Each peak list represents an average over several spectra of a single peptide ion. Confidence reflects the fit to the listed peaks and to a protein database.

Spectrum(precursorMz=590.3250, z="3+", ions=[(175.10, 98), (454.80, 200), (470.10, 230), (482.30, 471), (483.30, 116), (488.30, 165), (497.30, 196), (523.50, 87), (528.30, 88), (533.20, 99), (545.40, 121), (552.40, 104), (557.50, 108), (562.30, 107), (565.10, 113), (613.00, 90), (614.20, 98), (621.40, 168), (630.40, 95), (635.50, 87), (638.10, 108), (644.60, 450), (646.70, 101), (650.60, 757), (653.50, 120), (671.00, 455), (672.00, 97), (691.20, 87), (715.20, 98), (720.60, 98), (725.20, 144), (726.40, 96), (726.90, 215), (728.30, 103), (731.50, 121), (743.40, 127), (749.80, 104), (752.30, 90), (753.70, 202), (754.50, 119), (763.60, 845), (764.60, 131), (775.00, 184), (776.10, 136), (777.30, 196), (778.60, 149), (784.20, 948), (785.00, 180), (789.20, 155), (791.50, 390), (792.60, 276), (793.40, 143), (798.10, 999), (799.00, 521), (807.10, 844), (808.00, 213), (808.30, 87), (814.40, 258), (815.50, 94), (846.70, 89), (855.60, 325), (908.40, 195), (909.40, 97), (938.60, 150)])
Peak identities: 175.10 [y1], 482.30 [y4], 650.60 [y11^2+], 763.60 [y13^2+], 807.10 [y14^2+], 470.10 [b4], 743.40 [b6], 814.40 [b7], 644.60 [b11^2+], 798.10 [b14^2+], 621.40 [y5-NH3], 557.50 [y10^2+ or b10-H2O^2+], 483.30 [y4 M+1], 815.50 [b7 M+1]
ID: RSPEWSAFGIRPPLR 99%
Modified residues: none
Calculated mass: 1767.9533 Da
Explained intensity: 39%
Bonds covered: 7 of 14

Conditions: Material from Escherichia coli was analysed. Spectra were acquired by CID fragmentation. Fragment m/z values are accurate only to about 0.5.